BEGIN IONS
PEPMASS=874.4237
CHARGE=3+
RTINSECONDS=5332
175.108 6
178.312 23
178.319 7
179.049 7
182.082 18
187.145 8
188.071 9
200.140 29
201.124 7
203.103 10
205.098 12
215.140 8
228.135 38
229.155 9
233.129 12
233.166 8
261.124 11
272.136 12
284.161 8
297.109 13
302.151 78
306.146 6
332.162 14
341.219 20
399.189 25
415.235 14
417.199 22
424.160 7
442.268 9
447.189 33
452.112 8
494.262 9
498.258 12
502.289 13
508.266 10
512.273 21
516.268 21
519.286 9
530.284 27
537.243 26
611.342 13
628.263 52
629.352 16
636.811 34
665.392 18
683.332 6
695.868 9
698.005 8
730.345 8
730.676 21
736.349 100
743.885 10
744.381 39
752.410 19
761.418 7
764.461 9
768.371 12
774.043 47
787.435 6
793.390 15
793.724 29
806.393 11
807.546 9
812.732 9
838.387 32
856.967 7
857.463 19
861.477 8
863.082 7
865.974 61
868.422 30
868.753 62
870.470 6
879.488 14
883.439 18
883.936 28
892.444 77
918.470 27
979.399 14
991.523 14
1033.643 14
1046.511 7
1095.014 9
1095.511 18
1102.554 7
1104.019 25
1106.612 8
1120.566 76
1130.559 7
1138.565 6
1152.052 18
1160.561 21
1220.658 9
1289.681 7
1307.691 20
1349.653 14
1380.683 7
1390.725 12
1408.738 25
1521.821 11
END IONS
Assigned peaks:
205.098: y(1)
302.151: y(2)
415.235: y(3)
838.387: y(7)
1349.653: y(12)
272.136: b(2)
636.811: b(10)²⁺
892.444: b(15)²⁺
1046.511: b(18)²⁺
1104.019: b(19)²⁺
1160.561: b(20)²⁺
883.439: b(15)-H2O²⁺
883.936: b(15)-NH3²⁺
1095.014: b(19)-H2O²⁺
1095.511: b(19)-NH3²⁺
1152.052: b(20)-NH3²⁺
868.422: prec-H2O³⁺
868.753: prec-NH3³⁺
284.161: int SPV
399.189: int DSPV
424.160: int DGHN
Candidate sequences:
1. RDEAERIMRDSPVIDGHNDLPW [90%]
Modifications: none
Formula: C111H173N35O37S
Calculated mass: 2620.2452 Da
Share of listed intensity explained: 29%
Protein: Dipeptidase 1 (DPEP1, P16444)
Protein positions: 20-41
Organism: Homo sapiens
Measured neutral mass: 2620.249 Da
Residues the ladder does not order: R1-D2, E3-D10, S11-D15, G16-N18

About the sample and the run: This one is from Homo sapiens. The proteins underwent chymotrypsin digestion. Fragmented by HCD.